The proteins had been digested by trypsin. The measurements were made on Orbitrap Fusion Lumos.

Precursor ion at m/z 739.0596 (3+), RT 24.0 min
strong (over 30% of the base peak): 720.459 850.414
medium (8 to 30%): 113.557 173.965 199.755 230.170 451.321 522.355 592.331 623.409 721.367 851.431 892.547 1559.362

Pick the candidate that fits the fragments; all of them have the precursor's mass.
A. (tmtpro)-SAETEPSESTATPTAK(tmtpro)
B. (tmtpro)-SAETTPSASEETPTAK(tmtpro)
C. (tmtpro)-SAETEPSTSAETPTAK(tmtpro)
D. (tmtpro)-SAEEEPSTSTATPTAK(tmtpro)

Answer: D, (tmtpro)-SAEEEPSTSTATPTAK(tmtpro). b and y ions with a match: 6 for A, 5 for B, 5 for C and 8 for D.

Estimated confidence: confident
Ions assigned: 451.321 -> y1, 522.355 -> y2, 592.331 -> b3, 623.409 -> y3, 720.459 -> y4, 721.367 -> b4, 850.414 -> b5, 892.547 -> y6